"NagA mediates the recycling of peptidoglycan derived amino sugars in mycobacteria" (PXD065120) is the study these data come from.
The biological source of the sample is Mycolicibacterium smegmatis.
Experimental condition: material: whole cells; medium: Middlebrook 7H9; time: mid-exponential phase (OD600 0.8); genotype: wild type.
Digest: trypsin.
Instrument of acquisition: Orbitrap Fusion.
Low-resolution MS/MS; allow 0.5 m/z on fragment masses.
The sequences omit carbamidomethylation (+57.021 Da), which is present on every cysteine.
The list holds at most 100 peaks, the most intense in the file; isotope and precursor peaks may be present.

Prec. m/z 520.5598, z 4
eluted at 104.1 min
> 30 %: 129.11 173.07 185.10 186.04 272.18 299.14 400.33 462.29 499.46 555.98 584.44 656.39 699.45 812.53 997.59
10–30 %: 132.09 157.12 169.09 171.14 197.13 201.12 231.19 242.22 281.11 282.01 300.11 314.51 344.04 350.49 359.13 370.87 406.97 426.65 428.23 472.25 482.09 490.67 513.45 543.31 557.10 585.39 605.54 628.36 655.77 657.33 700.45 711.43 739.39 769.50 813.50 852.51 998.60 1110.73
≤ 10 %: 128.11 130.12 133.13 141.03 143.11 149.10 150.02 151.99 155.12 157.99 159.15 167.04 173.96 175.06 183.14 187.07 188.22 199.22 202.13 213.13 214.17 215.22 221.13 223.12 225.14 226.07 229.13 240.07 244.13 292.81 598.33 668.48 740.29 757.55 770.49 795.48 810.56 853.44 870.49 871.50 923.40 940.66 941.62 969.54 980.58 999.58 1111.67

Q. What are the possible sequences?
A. ALKDDIITVLGQLDALKPR - 99%

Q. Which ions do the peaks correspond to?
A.
175.06	y1+
272.18	y2+
400.33	y3+
513.45	y4+
584.44	y5+
292.81	y5++
699.45	y6+
350.49	y6++
812.53	y7+
406.97	y7++
940.66	y8+
997.59	y9+
499.46	y9++
1110.73	y10+
555.98	y10++
605.54	y11++
185.10	b2+
428.23	b4+
543.31	b5+
656.39	b6+
769.50	b7+
870.49	b8+
969.54	b9+
795.48	y7-NH3+
980.58	y9-NH3+
852.51	b8-H2O+
628.36	a6+
657.33	b6+ M+1
700.45	y6+ M+1
770.49	b7+ M+1
813.50	y7+ M+1
853.44	b8-H2O+ M+1
871.50	b8+ M+1
941.62	y8+ M+1
998.60	y9+ M+1
1111.67	y10+ M+1

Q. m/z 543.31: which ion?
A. At m/z 543.31: b5+, corresponding to the first 5 residues (ALKDD), charge 1+.

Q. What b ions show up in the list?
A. b2, b4, b5, b6, b7, b8 and b9.

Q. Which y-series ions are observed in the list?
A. y1, y2, y3, y4, y5, y6, y7, y8, y9, y10 and y11.

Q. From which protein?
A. Glutamate decarboxylase (gadB, I7G5Y1), residues 438 to 456; it is shared, with other genes numbering 1.